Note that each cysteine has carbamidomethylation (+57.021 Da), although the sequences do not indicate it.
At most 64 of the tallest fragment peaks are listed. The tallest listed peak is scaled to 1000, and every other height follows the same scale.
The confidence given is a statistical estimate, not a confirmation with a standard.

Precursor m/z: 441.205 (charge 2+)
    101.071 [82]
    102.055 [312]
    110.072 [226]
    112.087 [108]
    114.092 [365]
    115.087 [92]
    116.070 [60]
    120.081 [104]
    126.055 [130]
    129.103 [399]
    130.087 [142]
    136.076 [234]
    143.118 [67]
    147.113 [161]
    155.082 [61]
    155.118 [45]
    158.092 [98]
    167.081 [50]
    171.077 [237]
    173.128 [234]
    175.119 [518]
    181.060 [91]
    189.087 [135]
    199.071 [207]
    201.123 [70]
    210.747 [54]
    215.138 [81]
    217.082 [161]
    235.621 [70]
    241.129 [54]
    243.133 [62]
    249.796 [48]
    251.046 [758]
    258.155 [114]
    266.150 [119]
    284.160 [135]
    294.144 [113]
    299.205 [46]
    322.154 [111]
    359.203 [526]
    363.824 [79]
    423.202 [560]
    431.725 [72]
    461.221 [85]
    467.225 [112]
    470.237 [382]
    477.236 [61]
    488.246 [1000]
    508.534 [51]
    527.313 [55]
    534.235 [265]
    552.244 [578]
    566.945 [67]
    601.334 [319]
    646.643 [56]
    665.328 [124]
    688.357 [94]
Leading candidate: ESIETM[+15.9949]R
Reliability: 0.99
Modifications: oxidation on M6 | Theoretical neutral mass: 880.3960 Da | Backbone bonds with an ion: 5 of 6 | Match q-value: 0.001 | Species: Homo sapiens | Neutral mass: 880.395 Da
Peak identities:
    101.071 [82] = unassigned
    102.055 [312] = a1
    110.072 [226] = unassigned
    112.087 [108] = imm R-NH3
    114.092 [365] = unassigned
    115.087 [92] = unassigned
    116.070 [60] = unassigned
    120.081 [104] = unassigned
    126.055 [130] = unassigned
    129.103 [399] = unassigned
    130.087 [142] = unassigned
    136.076 [234] = unassigned
    143.118 [67] = unassigned
    147.113 [161] = unassigned
    155.082 [61] = unassigned
    155.118 [45] = unassigned
    158.092 [98] = y1-NH3
    167.081 [50] = unassigned
    171.077 [237] = unassigned
    173.128 [234] = unassigned
    175.119 [518] = y1
    181.060 [91] = unassigned
    189.087 [135] = a2
    199.071 [207] = b2-H2O
    201.123 [70] = unassigned
    210.747 [54] = unassigned
    215.138 [81] = unassigned
    217.082 [161] = b2
    235.621 [70] = unassigned
    241.129 [54] = unassigned
    243.133 [62] = unassigned
    249.796 [48] = unassigned
    251.046 [758] = unassigned
    258.155 [114] = y2-CH4SO
    266.150 [119] = unassigned
    284.160 [135] = unassigned
    294.144 [113] = unassigned
    299.205 [46] = unassigned
    322.154 [111] = y2
    359.203 [526] = y3-CH4SO
    363.824 [79] = unassigned
    423.202 [560] = y3
    431.725 [72] = unassigned
    461.221 [85] = unassigned
    467.225 [112] = unassigned
    470.237 [382] = unassigned
    477.236 [61] = unassigned
    488.246 [1000] = y4-CH4SO
    508.534 [51] = unassigned
    527.313 [55] = unassigned
    534.235 [265] = y4-H2O
    552.244 [578] = y4
    566.945 [67] = unassigned
    601.334 [319] = y5-CH4SO
    646.643 [56] = unassigned
    665.328 [124] = y5
    688.357 [94] = unassigned

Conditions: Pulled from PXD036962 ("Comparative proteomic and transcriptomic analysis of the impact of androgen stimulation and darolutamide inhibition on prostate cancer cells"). The biological source of the sample is Homo sapiens. The sample: strain: VCaP; material: prostate cancer cell line. The sample was digested using trypsin. Instrument: Q Exactive Plus; fragmentation: HCD.